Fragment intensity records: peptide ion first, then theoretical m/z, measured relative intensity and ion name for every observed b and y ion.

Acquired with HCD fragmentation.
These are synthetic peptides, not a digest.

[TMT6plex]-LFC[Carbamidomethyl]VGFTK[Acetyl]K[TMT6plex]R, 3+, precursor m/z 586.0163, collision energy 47
175.119 639 y1
343.254 999 b1
490.323 529 b2
504.314 70 y6(2+)
553.848 40 y7(2+)
633.863 80 y8(2+)
650.353 470 b3
707.397 110 y9(2+)
749.422 140 b4
791.465 50 b9(2+)
803.530 70 y4
806.443 280 b5
1007.620 170 y6
1054.559 40 b7
1106.688 70 y7
1266.719 40 y8

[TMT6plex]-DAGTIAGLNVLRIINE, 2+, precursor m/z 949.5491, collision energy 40
262.103 80 y2
345.197 999 b1
375.187 20 y3
416.234 250 b2
473.256 260 b3
574.303 519 b4
644.373 50 y5
687.387 340 b5
705.917 50 b12(2+)
757.457 50 y6
758.425 260 b6
815.446 420 b7
856.525 30 y7
928.530 130 b8
970.568 40 y8
1042.573 150 b9
1083.652 60 y9
1140.674 80 y10
1211.711 80 y11
1324.795 30 y12
1425.842 40 y13
1482.864 40 y14
1553.901 40 y15

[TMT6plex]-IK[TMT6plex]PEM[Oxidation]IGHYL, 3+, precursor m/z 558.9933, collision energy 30
295.165 562 y2
343.254 31 b1
350.760 172 b2(2+)
432.224 125 y3
463.807 140 b4(2+)
489.246 47 y4
537.325 437 b5(2+)
593.867 265 b6(2+)
622.378 999 b7(2+)
690.907 796 b8(2+)
700.512 31 b2
975.460 16 y8

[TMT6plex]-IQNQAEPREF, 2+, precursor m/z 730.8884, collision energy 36
166.086 20 y1
343.254 220 b1
451.230 10 y3
471.313 170 b2
548.283 999 y4
583.828 70 b8(2+)
585.356 130 b3
648.349 30 b9(2+)
677.325 20 y5
713.414 230 b4
748.362 50 y6
784.451 270 b5
876.421 40 y7
913.494 529 b6
990.464 80 y8
1010.547 10 b7
1118.522 160 y9

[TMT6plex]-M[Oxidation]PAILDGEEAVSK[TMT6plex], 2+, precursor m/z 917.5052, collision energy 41
376.276 539 y1
377.206 390 b1
463.308 999 y2
474.258 30 b2
545.295 120 b3
562.376 330 y3
633.413 380 y4
658.380 80 b4
762.456 230 y5
771.464 20 b5
886.491 20 b6
891.498 60 y6
948.520 500 y7
1063.547 210 y8
1072.555 10 b8
1176.631 160 y9
1201.597 10 b9
1289.715 50 y10
1360.752 20 y11
1457.805 100 y12

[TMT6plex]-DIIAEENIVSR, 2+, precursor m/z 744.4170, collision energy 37
175.119 340 y1
262.151 100 y2
345.197 999 b1
361.219 80 y3
458.281 579 b2
474.303 70 y4
571.365 470 b3
588.346 300 y5
642.402 360 b4
717.389 230 y6
771.445 360 b5
846.432 90 y7
900.488 330 b6
917.469 320 y8
1014.531 500 b7
1030.553 290 y9
1127.615 100 b8
1143.637 370 y10
1226.683 30 b9
1313.715 70 b10

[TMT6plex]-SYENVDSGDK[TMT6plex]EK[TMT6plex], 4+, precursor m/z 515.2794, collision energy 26
376.276 50 y1
431.792 60 y3(2+)
480.266 160 b2
489.305 30 y4(2+)
505.318 30 y2
517.816 160 y5(2+)
561.332 420 y6(2+)
609.308 90 b3
618.845 999 y7(2+)
668.380 160 y8(2+)
723.351 100 b4
725.401 60 y9(2+)

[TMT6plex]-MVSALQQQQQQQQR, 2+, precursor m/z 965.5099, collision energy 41
175.119 320 y1
303.178 80 y2
361.211 999 b1
431.236 80 y3
460.279 440 b2
547.311 589 b3
559.295 100 y4
618.348 639 b4
687.353 80 y5
731.432 400 b5
815.412 80 y6
859.491 240 b6
943.470 90 y7
987.549 90 b7
1071.529 80 y8
1115.608 40 b8
1199.588 100 y9
1243.667 10 b9
1312.672 80 y10
1383.709 60 y11
1470.741 110 y12
1569.809 60 y13

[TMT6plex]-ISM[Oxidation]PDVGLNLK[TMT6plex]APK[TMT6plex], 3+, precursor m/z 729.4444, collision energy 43
343.254 430 b1
376.276 440 y1
430.286 460 b2
451.315 80 y4(2+)
473.328 999 y2
507.857 80 y5(2+)
544.366 330 y3
564.879 70 y6(2+)
577.322 70 b3
621.421 40 y7(2+)
649.932 90 y8(2+)
699.466 130 y9(2+)
756.979 10 y10(2+)
789.401 30 b5
805.506 60 y11(2+)
901.624 70 y4
945.491 20 b7
1014.708 30 y5
1128.750 30 y6
1298.856 30 y8